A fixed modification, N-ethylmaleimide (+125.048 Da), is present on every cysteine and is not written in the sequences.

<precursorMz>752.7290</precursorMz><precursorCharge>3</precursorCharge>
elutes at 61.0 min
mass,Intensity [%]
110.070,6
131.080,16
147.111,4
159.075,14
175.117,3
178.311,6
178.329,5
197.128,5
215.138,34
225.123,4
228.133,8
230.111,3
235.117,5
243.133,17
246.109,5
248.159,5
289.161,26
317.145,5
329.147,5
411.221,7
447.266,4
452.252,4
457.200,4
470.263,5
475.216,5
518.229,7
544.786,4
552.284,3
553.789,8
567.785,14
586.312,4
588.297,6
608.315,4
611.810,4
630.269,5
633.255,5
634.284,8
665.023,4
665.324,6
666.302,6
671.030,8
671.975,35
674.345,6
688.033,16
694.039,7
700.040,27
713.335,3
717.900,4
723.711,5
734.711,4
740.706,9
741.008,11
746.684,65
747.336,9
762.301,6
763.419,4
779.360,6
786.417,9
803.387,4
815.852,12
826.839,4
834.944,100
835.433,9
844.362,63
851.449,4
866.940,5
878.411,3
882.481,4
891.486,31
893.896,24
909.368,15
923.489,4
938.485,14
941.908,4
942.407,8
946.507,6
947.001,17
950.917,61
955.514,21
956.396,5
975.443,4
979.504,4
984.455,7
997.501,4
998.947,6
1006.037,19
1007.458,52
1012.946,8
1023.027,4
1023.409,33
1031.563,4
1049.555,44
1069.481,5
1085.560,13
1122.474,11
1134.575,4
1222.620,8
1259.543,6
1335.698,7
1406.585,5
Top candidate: SASTQLPHVLHFSAQQLYTK (confident)
Mods: none | Chemical formula: C102H158N28O30 | Theoretical neutral mass: 2255.1699 Da | Share of listed intensity explained: 37% | Bond coverage: 15 of 19 | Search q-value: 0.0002 | Protein match: BY PROTMAP: gi|472584877|gb|EMS22452.1| dTDP-4-dehydrorhamnose reductase [Rhodosporidium toruloides NP11] gi|647400988|emb|CDR46904.1| RHTO0S13e03136g1_1 [Rhodosporidium toruloides] (FGENESH: predicted gene_18.22, A0A0K3CSJ7) | Species: Rhodotorula toruloides
Peaks accounted for: 110.070: imm H; 131.080: a2; 147.111: y1; 159.075: b2; 246.109: b3; 248.159: y2; 317.145: internal STQ; 329.147: b4-H2O; 411.221: y3; 447.266: internal LPHV; 457.200: b5-H2O; 475.216: b5; 586.312: b11^2+; 588.297: b6; 611.810: y10^2+; 671.030: y17^3+; 700.040: y18^3+; 786.417: y13^2+; 834.944: y14^2+; 851.449: y7; 866.940: b16^2+; 882.481: y15-H2O^2+; 891.486: y15^2+; 923.489: b17^2+; 938.485: y8; 946.507: y16-H2O^2+; 947.001: y16-NH3^2+; 955.514: y16^2+; 1006.037: y17^2+; 1049.555: y18^2+; 1085.560: y9; 1222.620: y10; 1335.698: y11

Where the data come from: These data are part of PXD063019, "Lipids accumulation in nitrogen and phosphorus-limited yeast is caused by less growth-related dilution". Species listed for the study: Yarrowia lipolytica and Rhodotorula toruloides. Sample details: strain: IFO0880; material: cells; method: label-free data-dependent acquisition, Orbitrap Fusion Lumos. The protease used was trypsin. The spectra were recorded with HCD fragmentation.